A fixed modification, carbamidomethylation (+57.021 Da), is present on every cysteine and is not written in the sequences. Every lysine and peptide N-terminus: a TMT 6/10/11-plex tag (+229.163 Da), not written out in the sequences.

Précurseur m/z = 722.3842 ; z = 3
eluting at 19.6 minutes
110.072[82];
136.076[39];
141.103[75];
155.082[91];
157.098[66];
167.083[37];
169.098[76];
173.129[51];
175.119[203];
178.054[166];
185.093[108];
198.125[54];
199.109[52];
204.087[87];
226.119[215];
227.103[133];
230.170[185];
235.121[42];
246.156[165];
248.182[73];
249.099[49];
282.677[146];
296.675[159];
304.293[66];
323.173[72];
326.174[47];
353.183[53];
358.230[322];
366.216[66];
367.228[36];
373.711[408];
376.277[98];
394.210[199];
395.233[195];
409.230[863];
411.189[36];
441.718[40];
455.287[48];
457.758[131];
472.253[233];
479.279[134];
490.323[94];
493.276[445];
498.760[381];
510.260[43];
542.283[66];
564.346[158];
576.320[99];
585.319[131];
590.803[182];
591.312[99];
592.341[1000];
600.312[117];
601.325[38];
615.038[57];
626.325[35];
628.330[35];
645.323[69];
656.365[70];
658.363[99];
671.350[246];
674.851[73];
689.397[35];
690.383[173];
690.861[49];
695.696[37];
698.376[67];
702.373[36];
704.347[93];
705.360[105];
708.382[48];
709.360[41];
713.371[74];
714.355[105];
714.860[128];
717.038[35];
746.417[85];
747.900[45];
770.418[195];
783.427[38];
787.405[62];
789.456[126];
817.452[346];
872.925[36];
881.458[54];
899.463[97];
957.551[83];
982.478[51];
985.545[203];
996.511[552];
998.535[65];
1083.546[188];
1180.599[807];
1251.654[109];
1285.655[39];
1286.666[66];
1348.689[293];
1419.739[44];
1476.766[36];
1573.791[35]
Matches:
1. QPHPGAPAPSPEVAQPEAR (prob. 99%)
Mass error: +3.7 ppm | Intensity explained: 77% | Cleavages seen: 17 of 18 | Measured neutral mass: 2164.131 Da
Peaks accounted for:
175.119 → y1
246.156 → y2
472.253 → y4
600.312 → y5
671.350 → y6
770.418 → y7
899.463 → y8
996.511 → y9
498.760 → y9++
1083.546 → y10
542.283 → y10++
1180.599 → y11
590.803 → y11++
626.325 → y12++
1348.689 → y13
674.851 → y13++
1419.739 → y14
1476.766 → y15
1573.791 → y16
787.405 → y16++
358.230 → b1
455.287 → b2
592.341 → b3
296.675 → b3++
689.397 → b4
746.417 → b5
373.711 → b5++
817.452 → b6
409.230 → b6++
457.758 → b7++
985.545 → b8
493.276 → b8++
585.319 → b10++
747.900 → b13++
783.427 → b14++
881.458 → y8-H2O
441.718 → y8-NH3++
576.320 → b10-H2O++
564.346 → a3
789.456 → a6
957.551 → a8
141.103 → internal-AP-CO
155.082 → internal-PG
157.098 → internal-PS-CO
167.083 → internal-PS-H2O
169.098 → internal-AP
185.093 → internal-PS
198.125 → internal-QP-CO
199.109 → internal-PE-CO
226.119 → internal-QP
227.103 → internal-PE
235.121 → internal-PH
323.173 → internal-PGAP
326.174 → internal-PEV
353.183 → internal-PAPS
394.210 → internal-PGAPA
411.189 → internal-PSPE
510.260 → internal-PSPEV
110.072 → imm. H
230.170 → intact tag

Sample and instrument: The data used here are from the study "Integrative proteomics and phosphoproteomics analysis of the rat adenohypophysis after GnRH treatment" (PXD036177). The sample is from Rattus norvegicus. Experimental condition: material: adenohypophysis; multiplexed conditions: negative control and GnRH (gonadorelin) treated. Digest: trypsin. Fragmentation was carried out by HCD, with Q Exactive HF as the instrument.